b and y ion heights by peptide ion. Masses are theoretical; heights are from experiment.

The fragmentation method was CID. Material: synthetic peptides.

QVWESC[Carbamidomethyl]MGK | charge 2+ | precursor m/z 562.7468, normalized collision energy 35
Mz 996.428 Int 3 <y8>
Mz 978.381 Int 2 <b8>
Mz 921.359 Int 3 <b7>
Mz 897.359 Int 81 <y7>
Mz 790.319 Int 1 <b6>
Mz 711.280 Int 54 <y6>
Mz 630.288 Int 4 <b5>
Mz 582.237 Int 98 <y5>
Mz 543.256 Int 5 <b4>
Mz 498.717 Int 7 <y8^2+>
Mz 495.205 Int 25 <y4>
Mz 449.183 Int 100 <y7^2+>
Mz 414.214 Int 5 <b3>
Mz 356.144 Int 1 <y6^2+>
Mz 335.175 Int 11 <y3>
Mz 228.134 Int 15 <b2>
Mz 204.134 Int 15 <y2>

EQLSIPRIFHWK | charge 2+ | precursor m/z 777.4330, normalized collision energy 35
Mz 1424.816 Int 1 <y11>
Mz 1407.753 Int 6 <b11>
Mz 1296.758 Int 12 <y10>
Mz 1221.674 Int 61 <b10>
Mz 1183.673 Int 23 <y9>
Mz 1096.641 Int 10 <y8>
Mz 1084.615 Int 29 <b9>
Mz 983.557 Int 93 <y7>
Mz 937.547 Int 13 <b8>
Mz 886.505 Int 5 <y6>
Mz 824.462 Int 5 <b7>
Mz 730.404 Int 7 <y5>
Mz 712.912 Int 81 <y11^2+>
Mz 704.380 Int 100 <b11^2+>
Mz 668.361 Int 8 <b6>
Mz 648.882 Int 32 <y10^2+>
Mz 617.319 Int 11 <y4>
Mz 611.341 Int 40 <b10^2+>
Mz 592.340 Int 9 <y9^2+>
Mz 571.309 Int 4 <b5>
Mz 492.282 Int 4 <y7^2+>
Mz 470.251 Int 10 <y3>
Mz 469.277 Int 1 <b8^2+>
Mz 458.225 Int 3 <b4>
Mz 371.193 Int 4 <b3>
Mz 333.192 Int 24 <y2>
Mz 258.108 Int 7 <b2>

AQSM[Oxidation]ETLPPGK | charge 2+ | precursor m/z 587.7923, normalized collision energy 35
Mz 1103.540 Int 1 <y10>
Mz 1028.472 Int 2 <b10>
Mz 975.482 Int 24 <y9>
Mz 971.450 Int 1 <b9>
Mz 888.450 Int 3 <y8>
Mz 874.398 Int 4 <b8>
Mz 777.345 Int 50 <b7>
Mz 741.414 Int 6 <y7>
Mz 664.261 Int 3 <b6>
Mz 612.372 Int 3 <y6>
Mz 563.213 Int 3 <b5>
Mz 552.274 Int 3 <y10^2+>
Mz 511.324 Int 5 <y5>
Mz 488.244 Int 5 <y9^2+>
Mz 444.728 Int 1 <y8^2+>
Mz 434.170 Int 1 <b4>
Mz 398.240 Int 100 <y4>
Mz 371.211 Int 1 <y7^2+>
Mz 301.187 Int 6 <y3>
Mz 287.135 Int 1 <b3>
Mz 256.166 Int 1 <y5^2+>
Mz 204.134 Int 1 <y2>
Mz 200.103 Int 4 <b2>

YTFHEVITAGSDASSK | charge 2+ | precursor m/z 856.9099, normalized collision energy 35
Mz 1566.707 Int 6 <b15>
Mz 1549.749 Int 1 <y15>
Mz 1479.675 Int 3 <b14>
Mz 1448.702 Int 1 <y14>
Mz 1392.643 Int 9 <b13>
Mz 1321.606 Int 16 <b12>
Mz 1301.633 Int 9 <y13>
Mz 1164.574 Int 41 <y12>
Mz 1119.547 Int 8 <b10>
Mz 1062.526 Int 17 <b9>
Mz 1035.532 Int 72 <y11>
Mz 991.488 Int 21 <b8>
Mz 936.463 Int 86 <y10>
Mz 890.441 Int 57 <b7>
Mz 823.379 Int 100 <y9>
Mz 783.857 Int 16 <b15^2+>
Mz 777.357 Int 50 <b6>
Mz 775.378 Int 12 <y15^2+>
Mz 724.854 Int 24 <y14^2+>
Mz 722.332 Int 36 <y8>
Mz 678.288 Int 42 <b5>
Mz 661.307 Int 7 <b12^2+>
Mz 651.320 Int 92 <y13^2+>
Mz 651.294 Int 92 <y7>
Mz 594.273 Int 7 <y6>
Mz 560.277 Int 7 <b10^2+>
Mz 549.246 Int 17 <b4>
Mz 518.269 Int 3 <y11^2+>
Mz 507.241 Int 5 <y5>
Mz 496.248 Int 4 <b8^2+>
Mz 412.193 Int 2 <y9^2+>
Mz 412.187 Int 2 <b3>
Mz 392.214 Int 12 <y4>
Mz 321.177 Int 8 <y3>
Mz 265.118 Int 2 <b2>

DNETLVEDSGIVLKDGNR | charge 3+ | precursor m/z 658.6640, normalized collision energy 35
Mz 1272.595 Int 1 <b12>
Mz 1173.622 Int 1 <y11>
Mz 1173.527 Int 1 <b11>
Mz 1060.443 Int 1 <b10>
Mz 1058.595 Int 1 <y10>
Mz 1003.421 Int 1 <b9>
Mz 971.563 Int 2 <y9>
Mz 916.389 Int 2 <b8>
Mz 914.542 Int 4 <y8>
Mz 900.437 Int 8 <b17^2+>
Mz 872.957 Int 39 <y16^2+>
Mz 843.415 Int 2 <b16^2+>
Mz 814.904 Int 6 <b15^2+>
Mz 808.436 Int 55 <y15^2+>
Mz 801.458 Int 2 <y7>
Mz 801.362 Int 2 <b7>
Mz 757.912 Int 47 <y14^2+>
Mz 702.389 Int 24 <y6>
Mz 701.370 Int 100 <y13^2+>
Mz 672.320 Int 6 <b6>
Mz 651.836 Int 55 <y12^2+>
Mz 589.305 Int 2 <y5>
Mz 587.315 Int 11 <y11^2+>
Mz 573.251 Int 16 <b5>
Mz 486.285 Int 6 <y9^2+>
Mz 461.210 Int 3 <y4>
Mz 460.167 Int 6 <b4>
Mz 401.233 Int 2 <y7^2+>
Mz 359.120 Int 7 <b3>
Mz 351.698 Int 1 <y6^2+>
Mz 346.183 Int 5 <y3>
Mz 295.156 Int 1 <y5^2+>
Mz 289.162 Int 1 <y2>
Mz 231.109 Int 1 <y4^2+>
Mz 230.077 Int 7 <b2>

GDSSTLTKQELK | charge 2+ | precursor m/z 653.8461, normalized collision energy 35
Mz 1160.579 Int 14 <b11>
Mz 1134.636 Int 1 <y10>
Mz 1047.604 Int 29 <y9>
Mz 1047.495 Int 29 <b10>
Mz 960.572 Int 10 <y8>
Mz 918.453 Int 5 <b9>
Mz 859.525 Int 18 <y7>
Mz 790.394 Int 2 <b8>
Mz 746.441 Int 30 <y6>
Mz 662.299 Int 2 <b7>
Mz 645.393 Int 29 <y5>
Mz 625.335 Int 3 <y11^2+>
Mz 580.793 Int 1 <b11^2+>
Mz 567.822 Int 100 <y10^2+>
Mz 561.251 Int 3 <b6>
Mz 524.306 Int 8 <y9^2+>
Mz 524.251 Int 8 <b10^2+>
Mz 517.298 Int 9 <y4>
Mz 480.790 Int 7 <y8^2+>
Mz 459.730 Int 1 <b9^2+>
Mz 448.167 Int 1 <b5>
Mz 430.266 Int 3 <y7^2+>
Mz 389.239 Int 3 <y3>
Mz 373.724 Int 1 <y6^2+>
Mz 347.120 Int 1 <b4>
Mz 260.197 Int 15 <y2>
Mz 260.088 Int 15 <b3>

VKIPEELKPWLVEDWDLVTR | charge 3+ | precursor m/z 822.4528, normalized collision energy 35
Mz 1769.958 Int 1 <y14>
Mz 1561.899 Int 1 <b13>
Mz 1528.779 Int 4 <y12>
Mz 1432.856 Int 1 <b12>
Mz 1431.727 Int 1 <y11>
Mz 1333.788 Int 1 <b11>
Mz 1245.647 Int 1 <y10>
Mz 1220.704 Int 1 <b10>
Mz 1132.563 Int 3 <y9>
Mz 1119.594 Int 28 <y18^2+>
Mz 1095.596 Int 1 <b18^2+>
Mz 1063.052 Int 100 <y17^2+>
Mz 1046.062 Int 1 <b17^2+>
Mz 1034.625 Int 3 <b9>
Mz 1033.495 Int 5 <y8>
Mz 1014.525 Int 1 <y16^2+>
Mz 989.520 Int 2 <b16^2+>
Mz 950.004 Int 2 <y15^2+>
Mz 937.572 Int 2 <b8>
Mz 932.006 Int 1 <b15^2+>
Mz 904.452 Int 3 <y7>
Mz 885.483 Int 3 <y14^2+>
Mz 838.967 Int 1 <b14^2+>
Mz 828.941 Int 1 <y13^2+>
Mz 809.477 Int 1 <b7>
Mz 789.425 Int 4 <y6>
Mz 781.453 Int 3 <b13^2+>
Mz 764.893 Int 2 <y12^2+>
Mz 716.932 Int 3 <b12^2+>
Mz 696.393 Int 1 <b6>
Mz 667.398 Int 2 <b11^2+>
Mz 623.327 Int 1 <y10^2+>
Mz 603.346 Int 2 <y5>
Mz 567.350 Int 1 <b5>
Mz 566.785 Int 1 <y9^2+>
Mz 517.251 Int 1 <y8^2+>
Mz 488.319 Int 2 <y4>
Mz 469.289 Int 1 <b8^2+>
Mz 438.307 Int 1 <b4>
Mz 405.242 Int 1 <b7^2+>
Mz 395.216 Int 1 <y6^2+>
Mz 375.235 Int 1 <y3>
Mz 341.255 Int 7 <b3>
Mz 284.179 Int 1 <b5^2+>
Mz 276.167 Int 1 <y2>

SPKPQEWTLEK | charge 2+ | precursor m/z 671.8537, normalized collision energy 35
Mz 1255.668 Int 1 <y10>
Mz 1196.595 Int 6 <b10>
Mz 1158.615 Int 4 <y9>
Mz 1067.552 Int 5 <b9>
Mz 1030.520 Int 60 <y8>
Mz 954.468 Int 2 <b8>
Mz 933.468 Int 2 <y7>
Mz 853.420 Int 4 <b7>
Mz 805.409 Int 2 <y6>
Mz 676.366 Int 1 <y5>
Mz 667.341 Int 1 <b6>
Mz 628.338 Int 4 <y10^2+>
Mz 598.801 Int 2 <b10^2+>
Mz 579.811 Int 100 <y9^2+>
Mz 538.298 Int 1 <b5>
Mz 534.280 Int 1 <b9^2+>
Mz 515.764 Int 4 <y8^2+>
Mz 490.287 Int 4 <y4>
Mz 477.738 Int 1 <b8^2+>
Mz 467.237 Int 1 <y7^2+>
Mz 427.214 Int 1 <b7^2+>
Mz 410.240 Int 1 <b4>
Mz 403.208 Int 1 <y6^2+>
Mz 389.239 Int 3 <y3>
Mz 334.174 Int 1 <b6^2+>
Mz 313.187 Int 7 <b3>
Mz 276.155 Int 2 <y2>

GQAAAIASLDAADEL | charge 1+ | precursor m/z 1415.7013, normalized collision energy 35
Mz 1358.680 Int 1 <y14>
Mz 1284.607 Int 100 <b14>
Mz 1230.621 Int 6 <y13>
Mz 1159.584 Int 4 <y12>
Mz 1155.564 Int 42 <b13>
Mz 1088.547 Int 7 <y11>
Mz 1040.537 Int 42 <b12>
Mz 1017.510 Int 9 <y10>
Mz 969.500 Int 32 <b11>
Mz 904.426 Int 21 <y9>
Mz 898.463 Int 25 <b10>
Mz 833.389 Int 13 <y8>
Mz 783.436 Int 18 <b9>
Mz 746.357 Int 3 <y7>
Mz 670.352 Int 4 <b8>
Mz 633.273 Int 1 <y6>
Mz 583.320 Int 8 <b7>
Mz 518.246 Int 1 <y5>
Mz 512.283 Int 5 <b6>
Mz 447.209 Int 1 <y4>
Mz 399.199 Int 1 <b5>

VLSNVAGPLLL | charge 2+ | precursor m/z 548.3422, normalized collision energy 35
Mz 964.583 Int 42 <b10>
Mz 883.525 Int 1 <y9>
Mz 851.499 Int 45 <b9>
Mz 796.493 Int 4 <y8>
Mz 738.414 Int 1 <b8>
Mz 682.450 Int 5 <y7>
Mz 641.362 Int 4 <b7>
Mz 584.340 Int 85 <b6>
Mz 583.381 Int 93 <y6>
Mz 513.303 Int 100 <b5>
Mz 512.344 Int 78 <y5>
Mz 455.323 Int 12 <y4>
Mz 414.235 Int 6 <b4>
Mz 358.270 Int 1 <y3>
Mz 300.192 Int 3 <b3>
Mz 245.186 Int 19 <y2>
Mz 213.160 Int 2 <b2>

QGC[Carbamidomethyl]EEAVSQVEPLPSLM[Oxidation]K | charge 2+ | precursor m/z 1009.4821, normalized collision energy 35
Mz 1871.851 Int 1 <b17>
Mz 1724.816 Int 3 <b16>
Mz 1672.846 Int 1 <y15>
Mz 1611.732 Int 2 <b15>
Mz 1543.804 Int 4 <y14>
Mz 1524.700 Int 1 <b14>
Mz 1427.647 Int 38 <b13>
Mz 1414.761 Int 12 <y13>
Mz 1343.724 Int 22 <y12>
Mz 1314.563 Int 1 <b12>
Mz 1244.656 Int 100 <y11>
Mz 1217.510 Int 33 <b11>
Mz 1157.623 Int 18 <y10>
Mz 1088.468 Int 27 <b10>
Mz 1029.565 Int 26 <y9>
Mz 989.399 Int 8 <b9>
Mz 945.453 Int 4 <y17^2+>
Mz 930.496 Int 71 <y8>
Mz 916.942 Int 2 <y16^2+>
Mz 861.341 Int 5 <b8>
Mz 801.454 Int 96 <y7>
Mz 774.309 Int 19 <b7>
Mz 772.405 Int 1 <y14^2+>
Mz 704.401 Int 2 <y6>
Mz 675.240 Int 3 <b6>
Mz 604.203 Int 3 <b5>
Mz 591.317 Int 74 <y5>
Mz 579.315 Int 1 <y10^2+>
Mz 515.286 Int 1 <y9^2+>
Mz 494.264 Int 3 <y4>
Mz 475.161 Int 2 <b4>
Mz 407.232 Int 4 <y3>
Mz 346.118 Int 2 <b3>
Mz 294.148 Int 1 <y2>

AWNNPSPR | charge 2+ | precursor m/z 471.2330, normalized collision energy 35
Mz 870.422 Int 1 <y7>
Mz 767.347 Int 1 <b7>
Mz 684.342 Int 85 <y6>
Mz 670.294 Int 7 <b6>
Mz 583.262 Int 4 <b5>
Mz 570.299 Int 33 <y5>
Mz 486.210 Int 35 <b4>
Mz 456.257 Int 100 <y4>
Mz 435.714 Int 10 <y7^2+>
Mz 372.167 Int 13 <b3>
Mz 359.204 Int 10 <y3>
Mz 342.675 Int 5 <y6^2+>
Mz 285.653 Int 1 <y5^2+>
Mz 272.172 Int 31 <y2>
Mz 258.124 Int 50 <b2>
Mz 175.119 Int 3 <y1>